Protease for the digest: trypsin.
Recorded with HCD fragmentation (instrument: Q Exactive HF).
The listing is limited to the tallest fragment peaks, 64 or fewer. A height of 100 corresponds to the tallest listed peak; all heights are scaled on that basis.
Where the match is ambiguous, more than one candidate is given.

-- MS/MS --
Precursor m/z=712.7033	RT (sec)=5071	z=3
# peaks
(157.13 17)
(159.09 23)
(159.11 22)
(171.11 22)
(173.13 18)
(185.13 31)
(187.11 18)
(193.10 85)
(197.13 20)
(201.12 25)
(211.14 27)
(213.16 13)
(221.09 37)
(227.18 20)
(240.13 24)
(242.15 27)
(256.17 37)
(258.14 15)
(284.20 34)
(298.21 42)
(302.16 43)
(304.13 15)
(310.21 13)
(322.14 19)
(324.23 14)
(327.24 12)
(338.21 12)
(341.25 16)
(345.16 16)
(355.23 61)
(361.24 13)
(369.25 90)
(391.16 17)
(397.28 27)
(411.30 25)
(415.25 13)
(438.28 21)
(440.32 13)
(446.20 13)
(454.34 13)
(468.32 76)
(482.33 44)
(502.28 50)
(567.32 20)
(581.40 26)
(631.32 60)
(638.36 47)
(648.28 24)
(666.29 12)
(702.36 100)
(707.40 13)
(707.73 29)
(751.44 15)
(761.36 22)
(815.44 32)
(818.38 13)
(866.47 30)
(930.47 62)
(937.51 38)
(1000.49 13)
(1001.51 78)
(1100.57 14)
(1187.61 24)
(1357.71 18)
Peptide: GYTSWAIGLSVADLAESIM[Oxidation]K[Label:13C(6)15N(2)] (good)
Modified residues: oxidation on M19 and a heavy SILAC label on K20
Calculated mass: 2135.0700 Da
Precursor error: +8.4 ppm
Matched intensity: 68%
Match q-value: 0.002
Observed mass: 2135.088 Da
Stretches of unproven order: G1-Y2, S4-A6, G8-L9, M19-K20
Matched peaks: 157.13: int AI-CO, 159.09: immonium W, 159.11: int SV-CO, 171.11: int IG, 173.13: int LS-CO, 185.13: int AI, 187.11: int SV, 193.10: a2, 201.12: int LS, 221.09: b2, 240.13: int GLS-H2O, 242.15: int AIG, 258.14: int GLS, 284.20: int IGL, 302.16: y2, 304.13: b3-H2O, 322.14: b3, 345.16: int SWA, 355.23: int AIGL, 391.16: b4-H2O, 415.25: y3, 438.28: y4-CH4SO, 446.20: int TSWA, 502.28: y4, 567.32: y5-CH4SO, 631.32: y5, 638.36: y6-CH4SO, 648.28: b6-H2O, 666.29: b6, 702.36: y6, 751.44: y7-CH4SO, 761.36: b7-H2O, 815.44: y7, 818.38: b8-H2O, 866.47: y8-CH4SO, 930.47: y8, 937.51: y9-CH4SO, 1001.51: y9, 1100.57: y10, 1187.61: y11, 1357.71: y13